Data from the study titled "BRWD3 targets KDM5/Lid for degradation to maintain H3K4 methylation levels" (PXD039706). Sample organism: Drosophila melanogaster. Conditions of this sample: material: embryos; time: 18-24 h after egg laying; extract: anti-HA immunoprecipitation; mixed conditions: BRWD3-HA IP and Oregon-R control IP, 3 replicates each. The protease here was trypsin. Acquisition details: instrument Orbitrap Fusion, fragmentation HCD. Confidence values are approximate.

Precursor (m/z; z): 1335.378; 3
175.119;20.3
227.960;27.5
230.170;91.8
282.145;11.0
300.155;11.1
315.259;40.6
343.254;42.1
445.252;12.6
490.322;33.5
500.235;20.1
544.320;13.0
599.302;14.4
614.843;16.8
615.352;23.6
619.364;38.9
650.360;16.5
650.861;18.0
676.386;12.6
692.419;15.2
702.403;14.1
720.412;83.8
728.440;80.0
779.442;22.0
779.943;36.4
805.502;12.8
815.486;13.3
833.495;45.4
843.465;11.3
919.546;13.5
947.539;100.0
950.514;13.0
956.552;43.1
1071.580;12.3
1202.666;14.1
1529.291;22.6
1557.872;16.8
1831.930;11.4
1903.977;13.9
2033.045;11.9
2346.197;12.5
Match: (tmt)-IFETINPTTAEVIAEIQC(cam)ADK(tmt)EDIDIAVQAAR via the M+1 peak (0.85); alternatively (tmt)-IFETINPTTAEVIAEIQ(deam)C(cam)ADK(tmt)EDIDIAVQAAR (0.05)
A deamidated peptide is hard to tell from a heavier isotope of the unmodified one.
Modifications: a TMT 6/10/11-plex tag on the N-terminus, carbamidomethylation on C18 and a TMT 6/10/11-plex tag on K21; Share of listed intensity explained: 84%; Backbone bonds with an ion: 16 of 31
Peak assignments, taking the likeliest candidate:
mz,ion
947.539,b6
230.170,intact tag
720.412,b4
728.440,y7
833.495,b5
956.552,y9
343.254,b1
315.259,a1
619.364,b3
779.943,y12^2 M+1
490.322,b2
615.352,y6
779.442,y12^2
175.119,y1
500.235,PTTAE internal
1557.872,y12
692.419,a4
599.302,PTTAEV internal
702.403,b4-H2O
1903.977,y15
919.546,a6
815.486,b5-H2O
544.320,y5
805.502,a5
445.252,y4
1071.580,y10
843.465,y8
300.155,PTT internal
282.145,PTT-H2O internal